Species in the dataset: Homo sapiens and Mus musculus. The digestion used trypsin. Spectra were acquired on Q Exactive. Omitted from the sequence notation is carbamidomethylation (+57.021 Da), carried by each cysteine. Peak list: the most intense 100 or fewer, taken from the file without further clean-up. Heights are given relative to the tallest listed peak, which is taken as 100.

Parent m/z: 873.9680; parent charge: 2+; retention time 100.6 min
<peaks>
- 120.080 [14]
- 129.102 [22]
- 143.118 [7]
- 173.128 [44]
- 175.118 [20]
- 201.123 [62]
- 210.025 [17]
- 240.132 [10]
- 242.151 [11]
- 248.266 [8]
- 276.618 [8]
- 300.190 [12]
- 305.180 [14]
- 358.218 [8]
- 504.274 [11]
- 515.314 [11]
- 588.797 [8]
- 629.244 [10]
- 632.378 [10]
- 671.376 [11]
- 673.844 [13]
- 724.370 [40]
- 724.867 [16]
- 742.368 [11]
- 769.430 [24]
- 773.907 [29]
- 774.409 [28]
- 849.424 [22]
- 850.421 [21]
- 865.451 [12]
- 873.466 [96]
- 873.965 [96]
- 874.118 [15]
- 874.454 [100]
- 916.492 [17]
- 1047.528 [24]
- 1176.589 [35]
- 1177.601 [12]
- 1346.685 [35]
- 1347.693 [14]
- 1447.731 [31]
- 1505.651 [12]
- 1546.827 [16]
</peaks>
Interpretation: TVVTGIEMFHKSLER
P(correct): 99%
Lower-ranked matches: -
Mods: none
Molecular formula: C77H127N21O23S
Cleavages seen: 10 of 14
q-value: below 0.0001
Residues the ladder does not order: T1-V2, G5-I6, S12-E14
Peak identities:
873.965	p^2
201.123	b2
173.128	a2
724.370	y12^2
1176.589	y9
1346.685	y11
1447.731	y12
773.907	y13^2
774.409	y13^2 13C
1047.528	y8
769.430	y6
175.118	y1
916.492	y7
724.867	y12^2 13C
1546.827	y13
1347.693	y11 13C
120.080	Imm-F
673.844	y11^2
865.451	p-NH3^2
300.190	b3
1177.601	y9 13C
504.274	y4
632.378	y5
588.797	y9^2